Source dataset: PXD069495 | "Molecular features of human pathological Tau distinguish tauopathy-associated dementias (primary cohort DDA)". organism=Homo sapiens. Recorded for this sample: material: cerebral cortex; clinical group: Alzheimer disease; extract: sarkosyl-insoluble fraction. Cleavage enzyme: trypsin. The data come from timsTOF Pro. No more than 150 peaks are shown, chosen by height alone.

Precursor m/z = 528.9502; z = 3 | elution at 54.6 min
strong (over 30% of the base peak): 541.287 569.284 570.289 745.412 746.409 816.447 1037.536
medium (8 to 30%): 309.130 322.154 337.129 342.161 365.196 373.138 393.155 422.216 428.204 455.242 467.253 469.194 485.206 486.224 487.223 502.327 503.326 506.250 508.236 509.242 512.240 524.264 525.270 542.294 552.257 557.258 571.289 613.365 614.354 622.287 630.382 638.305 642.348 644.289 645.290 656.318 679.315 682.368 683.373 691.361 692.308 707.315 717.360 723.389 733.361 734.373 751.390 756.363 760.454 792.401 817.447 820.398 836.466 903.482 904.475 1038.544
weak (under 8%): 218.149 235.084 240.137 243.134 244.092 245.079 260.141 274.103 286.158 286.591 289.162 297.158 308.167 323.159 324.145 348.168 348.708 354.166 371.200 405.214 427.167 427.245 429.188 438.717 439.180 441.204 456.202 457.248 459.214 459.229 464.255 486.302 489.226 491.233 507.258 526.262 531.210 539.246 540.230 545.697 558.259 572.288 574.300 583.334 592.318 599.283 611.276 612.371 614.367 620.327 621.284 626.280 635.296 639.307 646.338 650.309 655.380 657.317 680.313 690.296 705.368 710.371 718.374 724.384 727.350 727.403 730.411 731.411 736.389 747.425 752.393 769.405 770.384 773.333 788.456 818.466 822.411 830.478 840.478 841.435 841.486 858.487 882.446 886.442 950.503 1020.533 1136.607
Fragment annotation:
502.327 → y4
630.382 → y5 +Q
745.412 → y6 +D
816.447 → y7 +A
903.482 → y8 +S
736.389 → y13 2+
365.196 → b3 +INH
422.216 → b4 +G
569.284 → b5 +F
682.368 → b6 +L
769.405 → b7 +S
613.365 → y5-NH3
727.403 → y6-H2O
886.442 → y8-NH3
348.168 → b3-NH3
552.257 → b5-NH3
751.390 → b7-H2O
541.287 → a5
274.103 → int SAD
309.130 → int NHG
373.138 → int DQQ(deam)
405.214 → int GFLS
455.242 → int HGFL
456.202 → int NHGF
486.224 → int DQQ(deam)L
503.326 → y4 M+1
542.294 → a5 M+1
570.289 → b5 M+1
571.289 → b5 M+2
572.288 → b5 M+3
614.367 → y5-NH3 M+1
683.373 → b6 M+1
746.409 → y6 M+1
752.393 → b7-H2O M+1
817.447 → y7 M+1
Proposed sequence: INHGFLSADQQ(deam)LIK [90%]
Modifications: deamidation on Q11
Elemental formula: C71H113N19O22
Calculated monoisotopic mass: 1583.8308 Da
Intensity explained: 42%
Cleavages seen: 9 of 13
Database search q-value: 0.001
From protein: Collagen alpha-1(XXV) chain (COL25A1, Q9BXS0)
Residues: 170-183
Organism: Homo sapiens